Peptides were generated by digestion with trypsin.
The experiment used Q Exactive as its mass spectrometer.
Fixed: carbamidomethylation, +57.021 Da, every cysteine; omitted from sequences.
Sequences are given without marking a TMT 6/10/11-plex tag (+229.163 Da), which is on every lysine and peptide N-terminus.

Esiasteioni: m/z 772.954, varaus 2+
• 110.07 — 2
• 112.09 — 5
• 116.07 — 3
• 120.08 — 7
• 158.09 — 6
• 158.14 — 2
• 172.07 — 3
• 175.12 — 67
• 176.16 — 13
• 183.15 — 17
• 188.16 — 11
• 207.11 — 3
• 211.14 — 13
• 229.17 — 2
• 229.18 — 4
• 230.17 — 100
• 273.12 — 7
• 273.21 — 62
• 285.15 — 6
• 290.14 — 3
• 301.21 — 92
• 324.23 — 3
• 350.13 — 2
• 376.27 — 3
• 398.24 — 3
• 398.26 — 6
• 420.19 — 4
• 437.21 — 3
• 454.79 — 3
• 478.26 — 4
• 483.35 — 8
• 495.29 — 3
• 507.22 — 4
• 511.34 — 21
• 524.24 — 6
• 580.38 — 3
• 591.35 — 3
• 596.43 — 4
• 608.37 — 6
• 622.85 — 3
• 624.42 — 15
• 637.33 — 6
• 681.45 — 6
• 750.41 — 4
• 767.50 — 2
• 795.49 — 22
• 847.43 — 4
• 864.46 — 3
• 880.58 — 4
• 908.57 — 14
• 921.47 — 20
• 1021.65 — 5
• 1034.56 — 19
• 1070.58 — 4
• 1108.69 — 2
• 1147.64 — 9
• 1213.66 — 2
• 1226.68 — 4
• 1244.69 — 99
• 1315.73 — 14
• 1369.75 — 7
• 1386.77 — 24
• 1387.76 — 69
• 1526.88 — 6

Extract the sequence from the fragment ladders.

From precursor m/z 772.954 and charge 2+, the neutral mass comes to 1543.893 Da.

Here is the y series, read from the C-terminus and starting from water plus a proton (19.018):
y1 175.12: +156.10 = R
y2 290.14: +115.02 = D
y3 437.21: +147.07 = F
y4 524.24: +87.03 = S
y5 637.33: +113.09 = L/I
y6 750.41: +113.08 = L/I
y7 864.46: +114.05 = N
y8 921.47: +57.01 = G
y9 1034.56: +113.09 = L/I
y10 1147.64: +113.08 = L/I
y11 1244.69: +97.05 = P
Last y ion to MH+: 300.21 = A with the terminal +229.16

b series, N-terminal end first, starting from the mass of a proton (1.007):
b1 301.21: +300.20 = A with the terminal +229.16
b2 398.26: +97.05 = P
b3 511.34: +113.08 = L/I
b4 624.42: +113.08 = L/I
b5 681.45: +57.03 = G
b6 795.49: +114.04 = N
b7 908.57: +113.08 = L/I
b8 1021.65: +113.08 = L/I
b9 1108.69: +87.04 = S
Difference between MH+ less water and the last b ion: 418.20 = an open gap

Sequence matched: APIIGNLLSFDR (theoretical mass 1543.893 Da). The mass differences alone cannot distinguish L from I.

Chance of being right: 99%
Assigned peaks:
tag ion	230.17
y11	1244.69
b1	301.21
y1	175.12
a1	273.21
b6	795.49
b3	511.34
y8	921.47
y9	1034.56
internal PI-CO	183.15
b4	624.42
b7	908.57
internal PI	211.14
y10	1147.64
a3	483.35
y2-NH3	273.12
imm F	120.08
internal IGN	285.15
internal PIIGNL	608.37
b5	681.45
y1-NH3	158.09
y4	524.24
y5	637.33
b2	398.26
imm R-NH3	112.09
b8	1021.65
y6	750.41
y11-H2O	1226.68
a7	880.58
y4-NH3	507.22
a4	596.43
y7-NH3	847.43
y3-NH3	420.19
y3	437.21
internal IIGN	398.24
y7	864.46
internal PIIGN	495.29
internal PII	324.23
y11++	622.85
internal GN	172.07
y2	290.14
b9	1108.69
a6	767.50
internal SFD	350.13